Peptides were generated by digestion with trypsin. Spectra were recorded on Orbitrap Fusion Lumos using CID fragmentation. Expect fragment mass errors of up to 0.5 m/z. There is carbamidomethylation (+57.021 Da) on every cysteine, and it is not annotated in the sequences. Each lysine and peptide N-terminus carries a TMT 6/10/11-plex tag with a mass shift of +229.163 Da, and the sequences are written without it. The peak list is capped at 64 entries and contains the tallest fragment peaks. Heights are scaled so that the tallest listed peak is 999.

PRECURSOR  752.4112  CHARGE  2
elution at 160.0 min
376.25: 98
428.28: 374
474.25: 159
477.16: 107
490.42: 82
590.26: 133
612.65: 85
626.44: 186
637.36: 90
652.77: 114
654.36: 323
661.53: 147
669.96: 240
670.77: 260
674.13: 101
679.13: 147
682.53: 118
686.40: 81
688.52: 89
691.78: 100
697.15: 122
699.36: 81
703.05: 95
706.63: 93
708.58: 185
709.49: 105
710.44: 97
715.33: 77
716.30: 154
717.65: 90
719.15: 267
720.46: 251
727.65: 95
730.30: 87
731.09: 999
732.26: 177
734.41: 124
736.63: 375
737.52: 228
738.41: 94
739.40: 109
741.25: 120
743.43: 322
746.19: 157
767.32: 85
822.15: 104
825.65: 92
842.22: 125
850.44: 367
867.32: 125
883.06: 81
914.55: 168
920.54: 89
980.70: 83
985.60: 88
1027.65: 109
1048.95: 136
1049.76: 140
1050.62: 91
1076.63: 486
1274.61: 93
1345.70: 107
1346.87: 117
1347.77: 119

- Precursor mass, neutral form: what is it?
  Using (m/z − 1.00728) × 2, the mass is 1502.808 Da.

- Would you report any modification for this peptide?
  Negative.

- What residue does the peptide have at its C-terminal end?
  R, that is, arginine.

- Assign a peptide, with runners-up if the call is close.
  1) SCIFLPEPVGR, very strong, 99%

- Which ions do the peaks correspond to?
  428.28 -> y4 | 477.16 -> b2 | 590.26 -> b3 | 637.36 -> y6-NH3 | 654.36 -> y6 | 743.43 -> precursor-H2O++ | 767.32 -> y7 | 850.44 -> b5 | 914.55 -> y8 | 1027.65 -> y9 | 1076.63 -> b7

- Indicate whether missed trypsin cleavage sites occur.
  No site was missed.

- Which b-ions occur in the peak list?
  b2, b3, b5 and b7.

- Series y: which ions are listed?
  y4, y6, y7, y8 and y9.